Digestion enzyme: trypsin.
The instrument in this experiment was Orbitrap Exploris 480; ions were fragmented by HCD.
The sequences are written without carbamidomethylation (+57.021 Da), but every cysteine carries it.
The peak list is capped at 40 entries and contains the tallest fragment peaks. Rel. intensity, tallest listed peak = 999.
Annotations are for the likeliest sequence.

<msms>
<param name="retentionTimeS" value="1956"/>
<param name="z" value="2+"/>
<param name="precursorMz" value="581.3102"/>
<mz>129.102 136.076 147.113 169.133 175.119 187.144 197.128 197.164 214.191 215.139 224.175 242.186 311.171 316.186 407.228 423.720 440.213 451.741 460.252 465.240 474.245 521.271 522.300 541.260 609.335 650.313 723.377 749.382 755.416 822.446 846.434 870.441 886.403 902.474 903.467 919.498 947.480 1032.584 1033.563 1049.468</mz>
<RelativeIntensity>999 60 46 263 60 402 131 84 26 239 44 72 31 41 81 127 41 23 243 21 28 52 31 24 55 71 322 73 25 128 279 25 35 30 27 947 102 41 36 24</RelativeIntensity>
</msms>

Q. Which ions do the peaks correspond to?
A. y1-H2O at 129.102, immonium Y at 136.076, y1 at 147.113, a2 at 187.144, b2-H2O at 197.128, b2 at 215.139, b3 at 316.186, y3 at 407.228, y7²⁺ at 423.720, int. PVEN at 440.213, y8-H2O²⁺ at 465.240, y8²⁺ at 474.245, y4 at 521.271, y5 at 650.313, y6 at 749.382, y7 at 846.434, y8 at 947.480

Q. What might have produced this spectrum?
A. TLTPVENPYK
Certainty: firm
Runners-up: none